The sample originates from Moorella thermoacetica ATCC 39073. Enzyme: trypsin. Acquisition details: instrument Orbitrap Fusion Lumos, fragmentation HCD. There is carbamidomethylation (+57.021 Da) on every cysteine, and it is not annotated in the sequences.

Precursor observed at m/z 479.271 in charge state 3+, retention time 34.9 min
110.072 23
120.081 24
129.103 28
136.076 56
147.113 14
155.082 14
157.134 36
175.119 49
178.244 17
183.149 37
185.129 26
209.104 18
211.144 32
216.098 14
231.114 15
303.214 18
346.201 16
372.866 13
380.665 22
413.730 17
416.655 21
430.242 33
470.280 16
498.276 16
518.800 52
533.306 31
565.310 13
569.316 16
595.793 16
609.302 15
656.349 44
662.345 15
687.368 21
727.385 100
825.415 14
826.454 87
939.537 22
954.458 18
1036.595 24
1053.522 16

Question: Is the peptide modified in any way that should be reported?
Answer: Nope.

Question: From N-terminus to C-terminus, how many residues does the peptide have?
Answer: Residues: 14.

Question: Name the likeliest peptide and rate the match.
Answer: LATNPLVASAHVSR
Estimated probability: 99%

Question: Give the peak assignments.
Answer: imm(H) 110.072 | a2 157.134 | y1 175.119 | int(PL-28) 183.149 | b2 185.129 | int(AH) 209.104 | int(PL) 211.144 | int(TN) 216.098 | y8^2 413.730 | y4 498.276 | y10^2 518.800 | y5 569.316 | y6 656.349 | y7 727.385 | y8 826.454 | y9 939.537 | y10 1036.595

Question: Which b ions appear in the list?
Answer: b2.

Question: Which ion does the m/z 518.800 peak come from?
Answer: m/z: 518.800 | Ion: y10^2 | Description: the last 10 residues (PLVASAHVSR), charge 2+

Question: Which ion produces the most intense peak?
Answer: Ion y7 is the peak at m/z 727.385: the last 7 residues (ASAHVSR), charge 1+.